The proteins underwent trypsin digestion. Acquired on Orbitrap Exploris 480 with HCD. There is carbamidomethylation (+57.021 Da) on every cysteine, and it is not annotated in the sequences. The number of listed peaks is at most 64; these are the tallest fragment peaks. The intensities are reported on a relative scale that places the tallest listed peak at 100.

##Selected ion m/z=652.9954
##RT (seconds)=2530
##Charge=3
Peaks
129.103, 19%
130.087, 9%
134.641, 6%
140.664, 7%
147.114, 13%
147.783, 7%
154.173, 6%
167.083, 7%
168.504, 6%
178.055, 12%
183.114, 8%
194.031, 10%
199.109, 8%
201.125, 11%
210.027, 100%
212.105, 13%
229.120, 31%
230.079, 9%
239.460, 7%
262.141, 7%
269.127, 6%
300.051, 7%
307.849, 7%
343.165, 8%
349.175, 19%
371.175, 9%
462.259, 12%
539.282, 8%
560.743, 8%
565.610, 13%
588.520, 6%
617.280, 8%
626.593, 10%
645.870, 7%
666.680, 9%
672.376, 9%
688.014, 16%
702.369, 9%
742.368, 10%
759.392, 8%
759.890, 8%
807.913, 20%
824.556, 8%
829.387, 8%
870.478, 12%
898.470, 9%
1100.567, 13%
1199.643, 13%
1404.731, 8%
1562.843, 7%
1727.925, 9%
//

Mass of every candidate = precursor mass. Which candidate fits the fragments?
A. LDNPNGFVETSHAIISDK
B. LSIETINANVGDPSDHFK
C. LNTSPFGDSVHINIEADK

LDNPNGFVETSHAIISDK, listed as A.

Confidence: confident, 99%
Peak identities: 129.103 (y1-18); 130.087 (y1-17); 147.114 (y1); 201.125 (a2); 229.120 (b2); 262.141 (y2); 269.127 (int PNG); 343.165 (b3); 349.175 (y3); 462.259 (y4); 702.369 (y13^2); 759.392 (y14^2); 759.890 (y14^2 isotope); 807.913 (y15^2); 870.478 (y8); 1100.567 (y10); 1199.643 (y11)